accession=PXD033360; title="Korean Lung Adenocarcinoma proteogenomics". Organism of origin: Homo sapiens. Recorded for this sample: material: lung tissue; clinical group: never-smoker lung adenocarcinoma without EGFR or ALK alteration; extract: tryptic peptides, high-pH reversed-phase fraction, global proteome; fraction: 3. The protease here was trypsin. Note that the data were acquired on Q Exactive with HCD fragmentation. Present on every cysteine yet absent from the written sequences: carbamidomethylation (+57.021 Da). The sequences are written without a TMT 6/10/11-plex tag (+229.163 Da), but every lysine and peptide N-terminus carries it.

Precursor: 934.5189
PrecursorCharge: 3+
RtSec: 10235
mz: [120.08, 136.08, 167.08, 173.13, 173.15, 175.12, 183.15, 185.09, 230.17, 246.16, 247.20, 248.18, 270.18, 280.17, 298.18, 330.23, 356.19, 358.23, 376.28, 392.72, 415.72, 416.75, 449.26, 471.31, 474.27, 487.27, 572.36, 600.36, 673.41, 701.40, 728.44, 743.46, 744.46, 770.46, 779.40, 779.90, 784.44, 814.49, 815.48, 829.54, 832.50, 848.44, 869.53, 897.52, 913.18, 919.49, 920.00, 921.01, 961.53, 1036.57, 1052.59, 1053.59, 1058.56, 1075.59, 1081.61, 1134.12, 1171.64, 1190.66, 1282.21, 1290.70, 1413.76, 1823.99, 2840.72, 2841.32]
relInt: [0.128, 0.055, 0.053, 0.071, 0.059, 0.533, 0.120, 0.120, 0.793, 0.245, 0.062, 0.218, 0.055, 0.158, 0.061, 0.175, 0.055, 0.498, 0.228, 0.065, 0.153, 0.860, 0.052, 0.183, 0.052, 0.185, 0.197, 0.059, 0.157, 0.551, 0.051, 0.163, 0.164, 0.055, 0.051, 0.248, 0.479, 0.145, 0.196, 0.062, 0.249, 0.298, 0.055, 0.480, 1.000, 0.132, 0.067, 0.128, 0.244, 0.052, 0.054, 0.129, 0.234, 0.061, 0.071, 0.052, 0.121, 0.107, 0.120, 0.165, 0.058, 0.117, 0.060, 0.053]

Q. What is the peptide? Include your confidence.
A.
1. QLTEM[Oxidation]LPSILNQLGADSLTSLRR (99%)

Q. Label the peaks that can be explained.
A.
175.12,y1
832.50,y7
416.75,y7^2
474.27,y8^2
1075.59,y10
921.01,y17^2
358.23,b1
471.31,b2
572.36,b3
701.40,b4
848.44,b5
961.53,b6
728.44,y6-NH3
814.49,y7-H2O
815.48,y7-NH3
1171.64,y11-NH3
1823.99,y17-NH3
784.44,b5-CH4SO
897.52,b6-CH4SO
1081.61,b8-CH4SO
330.23,a1
673.41,a4
913.18,p-CH4SO^3
167.08,int PS-H2O
185.09,int PS
280.17,int LPS-H2O
298.18,int LPS
356.19,int LNQ
230.17,cleaved tag

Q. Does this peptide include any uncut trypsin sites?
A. The peptide has 1, after R22.

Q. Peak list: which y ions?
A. y1, y7, y8, y10 and y17.

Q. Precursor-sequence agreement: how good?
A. The mass error is +1.0 ppm, as the calculated m/z is 934.5179.

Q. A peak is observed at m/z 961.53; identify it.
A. m/z 961.53 is due to b6, that is, the first 6 residues (QLTEML), charge 1+.